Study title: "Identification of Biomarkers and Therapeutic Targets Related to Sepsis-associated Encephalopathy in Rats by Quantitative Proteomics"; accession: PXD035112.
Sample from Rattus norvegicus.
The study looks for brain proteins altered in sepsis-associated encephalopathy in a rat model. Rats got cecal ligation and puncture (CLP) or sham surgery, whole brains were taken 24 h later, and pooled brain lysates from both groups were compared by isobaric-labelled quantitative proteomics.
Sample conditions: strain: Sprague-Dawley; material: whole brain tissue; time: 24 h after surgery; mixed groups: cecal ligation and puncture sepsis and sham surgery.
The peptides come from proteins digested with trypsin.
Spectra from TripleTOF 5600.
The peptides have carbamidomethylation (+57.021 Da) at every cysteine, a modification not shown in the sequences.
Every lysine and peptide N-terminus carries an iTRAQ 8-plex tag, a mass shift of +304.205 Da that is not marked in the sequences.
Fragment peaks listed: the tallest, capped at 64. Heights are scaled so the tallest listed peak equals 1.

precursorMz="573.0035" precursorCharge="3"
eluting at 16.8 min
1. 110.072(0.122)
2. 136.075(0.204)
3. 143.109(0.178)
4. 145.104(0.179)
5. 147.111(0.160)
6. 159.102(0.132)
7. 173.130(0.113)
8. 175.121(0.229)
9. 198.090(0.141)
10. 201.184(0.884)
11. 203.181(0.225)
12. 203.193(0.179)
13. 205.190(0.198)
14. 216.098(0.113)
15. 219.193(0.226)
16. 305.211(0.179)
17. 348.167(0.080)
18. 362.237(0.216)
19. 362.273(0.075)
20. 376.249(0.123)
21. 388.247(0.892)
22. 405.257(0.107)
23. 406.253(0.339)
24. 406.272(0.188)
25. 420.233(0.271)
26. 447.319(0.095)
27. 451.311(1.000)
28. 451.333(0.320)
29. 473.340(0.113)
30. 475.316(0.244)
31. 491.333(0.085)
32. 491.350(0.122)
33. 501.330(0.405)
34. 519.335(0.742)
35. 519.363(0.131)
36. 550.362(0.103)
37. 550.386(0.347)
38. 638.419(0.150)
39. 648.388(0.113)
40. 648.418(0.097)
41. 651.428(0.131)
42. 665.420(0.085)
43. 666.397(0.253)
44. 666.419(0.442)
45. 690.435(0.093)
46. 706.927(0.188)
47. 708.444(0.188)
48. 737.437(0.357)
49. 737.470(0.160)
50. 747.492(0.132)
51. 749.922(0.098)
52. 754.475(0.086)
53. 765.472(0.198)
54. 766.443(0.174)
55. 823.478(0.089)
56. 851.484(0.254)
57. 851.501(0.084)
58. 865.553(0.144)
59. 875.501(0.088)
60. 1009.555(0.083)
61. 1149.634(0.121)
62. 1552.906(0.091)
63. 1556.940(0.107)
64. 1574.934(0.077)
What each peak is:
- 451.311: y_1
- 550.386: y_2
- 651.428: y_3
- 708.444: y_4
- 765.472: y_5
- 406.253: b_1
- 519.335: b_2
- 666.419: b_3
- 737.437: b_4
- 851.501: b_5
- 1009.555: b_7
- 690.435: y_4-H2O
- 501.330: b_2-H2O
- 648.388: b_3-H2O
- 1149.634: b_9-H2O
- 491.350: a_2
- 638.419: a_3
- 305.211: intact tag
Candidate sequences:
#1 TLFANTGGTVK: high, 99%
Molecular formula: C63[13C]14H129N19[15N]2O22
Monoisotopic mass: 1716.0031 Da
Explained intensity: 38%
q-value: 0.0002
Protein: Polypyrimidine tract-binding protein 2 (Ptbp2, Q66H20)
Residues: 473-483
Species: Rattus norvegicus
Precursor neutral mass: 1715.989 Da
Order taken from the database: none